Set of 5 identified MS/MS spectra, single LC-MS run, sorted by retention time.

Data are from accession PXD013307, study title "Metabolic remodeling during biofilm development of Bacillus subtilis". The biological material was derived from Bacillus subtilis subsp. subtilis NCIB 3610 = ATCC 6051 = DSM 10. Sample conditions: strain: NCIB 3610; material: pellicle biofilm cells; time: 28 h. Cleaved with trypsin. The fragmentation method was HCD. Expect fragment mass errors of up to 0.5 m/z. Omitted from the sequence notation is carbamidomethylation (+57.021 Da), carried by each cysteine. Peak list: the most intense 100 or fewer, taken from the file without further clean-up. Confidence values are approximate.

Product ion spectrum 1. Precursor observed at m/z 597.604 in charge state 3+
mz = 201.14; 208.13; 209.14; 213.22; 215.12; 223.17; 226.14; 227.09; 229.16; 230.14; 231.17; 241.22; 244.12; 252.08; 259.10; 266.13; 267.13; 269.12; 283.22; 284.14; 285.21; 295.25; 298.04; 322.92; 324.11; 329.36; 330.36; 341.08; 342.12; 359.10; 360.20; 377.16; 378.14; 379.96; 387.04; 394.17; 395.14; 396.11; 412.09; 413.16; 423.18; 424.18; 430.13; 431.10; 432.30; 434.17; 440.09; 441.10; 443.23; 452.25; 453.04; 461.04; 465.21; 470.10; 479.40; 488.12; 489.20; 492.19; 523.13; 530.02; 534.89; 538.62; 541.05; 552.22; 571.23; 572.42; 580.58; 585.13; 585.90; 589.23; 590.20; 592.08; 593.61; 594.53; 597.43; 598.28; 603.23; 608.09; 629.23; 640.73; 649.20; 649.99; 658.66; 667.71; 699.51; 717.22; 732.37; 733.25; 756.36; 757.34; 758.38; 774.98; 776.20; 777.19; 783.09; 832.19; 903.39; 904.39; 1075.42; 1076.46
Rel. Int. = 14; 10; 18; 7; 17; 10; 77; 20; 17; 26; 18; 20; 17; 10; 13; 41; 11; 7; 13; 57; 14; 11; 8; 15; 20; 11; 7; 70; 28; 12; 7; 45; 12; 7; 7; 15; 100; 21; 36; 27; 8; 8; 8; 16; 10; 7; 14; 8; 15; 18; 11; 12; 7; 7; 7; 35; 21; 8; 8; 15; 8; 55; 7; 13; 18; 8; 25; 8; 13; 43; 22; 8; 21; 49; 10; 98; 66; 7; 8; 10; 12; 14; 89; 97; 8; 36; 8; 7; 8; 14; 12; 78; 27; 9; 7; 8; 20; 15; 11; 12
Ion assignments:
b2 244.12
y2-H2O 266.13
y2 284.14
y5++ 295.25
b3-H2O 341.08
b3 359.10
b7++ 387.04
y3 431.10
b4-H2O 440.09
y7++ 452.25
y4-H2O 470.10
y4 488.12
y9++ 538.62
y5-H2O 571.23
y5-H2O isotope 572.42
y5 589.23
y5 isotope 590.20
y10++ 603.23
y11++ 667.71
y12++ 717.22
y6-H2O 757.34
y7 903.39
y9 1075.42
Assignment: ENDVEEGDKWTGFHK (near certain)
Source protein: Iron uptake system component EfeM (efeM, P39596) | Protein's organism: Bacillus subtilis

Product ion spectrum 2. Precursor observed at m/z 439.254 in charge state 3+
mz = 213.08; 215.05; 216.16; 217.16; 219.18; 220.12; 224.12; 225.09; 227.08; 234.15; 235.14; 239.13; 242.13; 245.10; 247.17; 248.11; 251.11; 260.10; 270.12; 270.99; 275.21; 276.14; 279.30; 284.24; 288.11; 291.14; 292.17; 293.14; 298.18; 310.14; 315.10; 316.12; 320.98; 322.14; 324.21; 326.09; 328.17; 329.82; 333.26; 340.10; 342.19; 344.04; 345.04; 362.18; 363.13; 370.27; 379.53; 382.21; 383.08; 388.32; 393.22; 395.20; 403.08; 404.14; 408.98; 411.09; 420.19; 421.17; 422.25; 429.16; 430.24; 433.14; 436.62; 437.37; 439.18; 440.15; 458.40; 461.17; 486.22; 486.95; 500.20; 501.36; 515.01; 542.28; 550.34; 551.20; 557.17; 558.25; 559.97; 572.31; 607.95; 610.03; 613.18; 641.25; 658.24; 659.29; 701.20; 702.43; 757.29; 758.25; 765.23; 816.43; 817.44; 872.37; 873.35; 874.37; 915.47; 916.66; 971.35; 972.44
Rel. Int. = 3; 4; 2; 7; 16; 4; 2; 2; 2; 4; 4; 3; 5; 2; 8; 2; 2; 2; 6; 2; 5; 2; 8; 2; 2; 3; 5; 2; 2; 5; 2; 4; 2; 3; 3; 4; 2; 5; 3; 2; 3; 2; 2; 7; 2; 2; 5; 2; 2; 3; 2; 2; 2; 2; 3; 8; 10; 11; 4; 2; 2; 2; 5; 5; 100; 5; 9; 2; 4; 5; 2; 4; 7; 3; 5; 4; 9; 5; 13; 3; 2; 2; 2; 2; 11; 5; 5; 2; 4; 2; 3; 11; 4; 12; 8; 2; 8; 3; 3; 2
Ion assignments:
b2 217.16
a3 260.10
y2 275.21
b3 288.11
y3 388.32
y7++ 408.98
y8++ 458.40
b5 500.20
y4 501.36
y9++ 515.01
y10++ 550.34
y5 572.31
y7 816.43
y7 isotope 817.44
y8 915.47
y8 isotope 916.66
Assignment: DTALVDEALLKK (near certain)
Source protein: PTS system N-acetylglucosamine-specific EIICB component (nagP, O34521) | Protein's organism: Bacillus subtilis

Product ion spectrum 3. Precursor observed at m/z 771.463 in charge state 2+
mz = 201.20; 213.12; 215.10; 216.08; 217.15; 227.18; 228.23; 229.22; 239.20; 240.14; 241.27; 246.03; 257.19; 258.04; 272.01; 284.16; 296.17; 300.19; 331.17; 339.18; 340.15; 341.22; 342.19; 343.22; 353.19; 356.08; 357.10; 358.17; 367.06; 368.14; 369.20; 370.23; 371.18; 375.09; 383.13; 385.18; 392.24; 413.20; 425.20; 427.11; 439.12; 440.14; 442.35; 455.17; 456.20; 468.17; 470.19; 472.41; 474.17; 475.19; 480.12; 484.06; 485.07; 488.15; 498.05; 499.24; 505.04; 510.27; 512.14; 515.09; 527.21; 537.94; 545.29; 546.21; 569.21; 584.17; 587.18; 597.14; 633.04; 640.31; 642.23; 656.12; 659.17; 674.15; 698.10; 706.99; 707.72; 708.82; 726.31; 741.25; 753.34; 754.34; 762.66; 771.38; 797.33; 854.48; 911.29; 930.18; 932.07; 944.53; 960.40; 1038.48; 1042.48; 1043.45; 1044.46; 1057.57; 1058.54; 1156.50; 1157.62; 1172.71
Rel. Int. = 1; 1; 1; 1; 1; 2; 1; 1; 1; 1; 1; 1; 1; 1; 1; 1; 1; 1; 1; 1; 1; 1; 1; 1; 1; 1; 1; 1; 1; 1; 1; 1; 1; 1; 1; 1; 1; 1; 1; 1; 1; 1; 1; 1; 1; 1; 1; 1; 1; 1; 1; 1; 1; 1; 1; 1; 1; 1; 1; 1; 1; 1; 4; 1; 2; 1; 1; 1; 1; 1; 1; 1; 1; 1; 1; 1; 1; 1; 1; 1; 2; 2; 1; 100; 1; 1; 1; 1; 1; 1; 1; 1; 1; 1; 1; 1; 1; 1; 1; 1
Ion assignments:
a2 229.22
b2-H2O 239.20
b2-NH3 240.14
y2 246.03
b2 257.19
y3 343.22
b3-NH3 353.19
b3 370.23
b4-NH3 468.17
precursor-H2O++ 762.66
y8 944.53
y9 1057.57
y9 isotope 1058.54
y10 1172.71
Assignment: KQLDLFANLRPVK (near certain)
Source protein: 3-isopropylmalate dehydrogenase (leuB, P05645) | Protein's organism: Bacillus subtilis

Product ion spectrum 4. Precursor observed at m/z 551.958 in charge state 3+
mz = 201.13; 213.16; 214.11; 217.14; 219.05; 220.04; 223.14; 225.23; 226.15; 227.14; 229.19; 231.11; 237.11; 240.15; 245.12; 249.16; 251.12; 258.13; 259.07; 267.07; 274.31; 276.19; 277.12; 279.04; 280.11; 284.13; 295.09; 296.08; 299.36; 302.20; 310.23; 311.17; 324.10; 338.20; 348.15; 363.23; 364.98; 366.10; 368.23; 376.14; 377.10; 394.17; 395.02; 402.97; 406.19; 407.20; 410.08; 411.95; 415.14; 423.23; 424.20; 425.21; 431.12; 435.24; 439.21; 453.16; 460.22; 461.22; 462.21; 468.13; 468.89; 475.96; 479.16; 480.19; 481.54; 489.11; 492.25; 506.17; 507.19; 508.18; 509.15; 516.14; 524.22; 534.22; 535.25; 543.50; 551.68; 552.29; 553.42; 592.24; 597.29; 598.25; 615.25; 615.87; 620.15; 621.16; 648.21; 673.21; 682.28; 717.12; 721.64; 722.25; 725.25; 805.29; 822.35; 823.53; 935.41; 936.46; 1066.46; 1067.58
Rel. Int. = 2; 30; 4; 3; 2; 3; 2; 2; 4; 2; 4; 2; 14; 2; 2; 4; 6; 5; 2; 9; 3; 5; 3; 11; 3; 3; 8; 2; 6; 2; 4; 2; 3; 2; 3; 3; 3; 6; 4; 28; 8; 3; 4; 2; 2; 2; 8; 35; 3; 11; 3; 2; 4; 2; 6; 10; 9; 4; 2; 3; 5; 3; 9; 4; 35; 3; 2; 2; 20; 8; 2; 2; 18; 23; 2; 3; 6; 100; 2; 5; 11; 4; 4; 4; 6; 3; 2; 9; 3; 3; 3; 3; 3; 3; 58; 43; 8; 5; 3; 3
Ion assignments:
b2 213.16
y4++ 299.36
b3 310.23
y6++ 411.95
y3 460.22
y11+++ 481.54
y8++ 534.22
y4 597.29
y4 isotope 598.25
y9++ 615.25
y10++ 673.21
y5 725.25
y6 822.35
y7 935.41
y7 isotope 936.46
y8 1066.46
Assignment: VLPDYMIPQHWVR (near certain)
Source protein: Plipastatin synthase subunit E (ppsE, O31827) | Protein's organism: Bacillus subtilis

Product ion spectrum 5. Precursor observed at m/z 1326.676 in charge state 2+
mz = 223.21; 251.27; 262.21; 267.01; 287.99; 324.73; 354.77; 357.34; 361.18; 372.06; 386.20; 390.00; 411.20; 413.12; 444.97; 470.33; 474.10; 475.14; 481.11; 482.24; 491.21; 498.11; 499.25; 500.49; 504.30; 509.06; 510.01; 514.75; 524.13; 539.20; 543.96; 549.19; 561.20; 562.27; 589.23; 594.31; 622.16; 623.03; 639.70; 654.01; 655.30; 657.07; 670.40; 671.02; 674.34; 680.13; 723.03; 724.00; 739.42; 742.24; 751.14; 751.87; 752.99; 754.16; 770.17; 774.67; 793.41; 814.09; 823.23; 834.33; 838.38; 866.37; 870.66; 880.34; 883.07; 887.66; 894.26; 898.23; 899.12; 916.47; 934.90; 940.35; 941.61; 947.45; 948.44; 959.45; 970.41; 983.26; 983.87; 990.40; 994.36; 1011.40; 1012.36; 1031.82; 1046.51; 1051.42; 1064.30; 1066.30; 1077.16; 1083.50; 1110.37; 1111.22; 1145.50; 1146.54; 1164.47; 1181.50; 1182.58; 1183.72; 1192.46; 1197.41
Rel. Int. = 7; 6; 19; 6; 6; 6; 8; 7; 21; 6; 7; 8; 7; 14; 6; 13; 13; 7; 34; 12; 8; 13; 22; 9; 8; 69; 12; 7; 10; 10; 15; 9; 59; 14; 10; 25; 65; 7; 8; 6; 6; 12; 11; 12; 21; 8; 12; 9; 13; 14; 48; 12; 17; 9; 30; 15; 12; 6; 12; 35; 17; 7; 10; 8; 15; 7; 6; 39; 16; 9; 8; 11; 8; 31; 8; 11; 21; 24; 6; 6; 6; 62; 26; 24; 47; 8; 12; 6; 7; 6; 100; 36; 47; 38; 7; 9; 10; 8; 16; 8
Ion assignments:
y3 361.18
b4 372.06
y4 474.10
a5 481.11
b5-H2O 491.21
b5 509.06
b5 isotope 510.01
y5 561.20
y5 isotope 562.27
b6 622.16
b6 isotope 623.03
y6 674.34
b7 751.14
b8-H2O 880.34
b8 898.23
b8 isotope 899.12
a9 983.26
b9-NH3 994.36
b9 1011.40
b9 isotope 1012.36
b19++ 1046.51
b10 1110.37
b10 isotope 1111.22
a11 1181.50
b11-NH3 1192.46
Assignment: AGNEHLEM[Oxidation]IVVPEWGSNVISLVDK (near certain)
Source protein: Aldose 1-epimerase (galM, P39840) | Protein's organism: Bacillus subtilis